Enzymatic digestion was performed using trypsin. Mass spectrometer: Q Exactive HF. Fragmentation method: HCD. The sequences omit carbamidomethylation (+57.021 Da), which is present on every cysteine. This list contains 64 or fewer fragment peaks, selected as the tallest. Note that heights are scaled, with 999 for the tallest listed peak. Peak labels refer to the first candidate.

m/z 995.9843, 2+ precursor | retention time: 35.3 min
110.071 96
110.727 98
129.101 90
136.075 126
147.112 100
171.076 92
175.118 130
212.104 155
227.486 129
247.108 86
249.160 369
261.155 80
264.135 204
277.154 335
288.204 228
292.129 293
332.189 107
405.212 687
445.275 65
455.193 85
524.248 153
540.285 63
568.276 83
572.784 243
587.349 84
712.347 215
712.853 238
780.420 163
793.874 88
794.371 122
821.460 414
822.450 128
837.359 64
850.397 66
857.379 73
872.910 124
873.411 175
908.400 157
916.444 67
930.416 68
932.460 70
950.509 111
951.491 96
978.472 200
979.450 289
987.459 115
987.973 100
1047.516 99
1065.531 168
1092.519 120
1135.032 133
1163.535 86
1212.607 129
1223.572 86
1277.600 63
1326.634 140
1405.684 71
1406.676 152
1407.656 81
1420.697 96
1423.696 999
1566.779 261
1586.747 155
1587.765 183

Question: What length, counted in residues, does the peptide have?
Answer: Number of residues: 17.

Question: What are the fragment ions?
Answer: y13+ at 1423.70 | b3+ at 405.21 | y8+ at 821.46 | a2+ at 249.16 | b2+ at 277.15 | int(YQ) at 292.13 | y13++ M+1 at 712.85 | y13++ at 712.35 | int(YQ-CO) at 264.14 | y10+ at 1065.53 | int(PN) at 212.10 | y14+ at 1586.75 | y13-NH3+ at 1406.68 | y12+ at 1326.63 | y11+ at 1212.61 | imm. Y at 136.08 | y14++ M+1 at 794.37 | precursor-NH3++ at 987.46 | y9+ at 950.51 | y3+ at 332.19 | y1+ at 147.11 | y10-H2O+ at 1047.52 | imm. H at 110.07 | y1-H2O+ at 129.10 | y14++ at 793.87 | int(YQY) at 455.19 | y6+ at 587.35 | b4+ at 568.28 | y2+ at 261.16 | y13-H2O+ at 1405.68 | y4+ at 445.28

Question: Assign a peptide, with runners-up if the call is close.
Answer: LYQYPNFDEPHAALANK - 99%

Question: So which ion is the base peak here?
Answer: The ion y13+ gives the peak at m/z 1423.696; it corresponds to the last 13 residues (PNFDEPHAALANK), charge 1+.

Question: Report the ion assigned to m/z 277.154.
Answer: The signal at m/z 277.154 is annotated b2+: the first 2 residues (LY), charge 1+.

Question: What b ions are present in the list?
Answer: b2, b3 and b4.

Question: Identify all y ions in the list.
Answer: y1, y2, y3, y4, y6, y8, y9, y10, y11, y12, y13 and y14.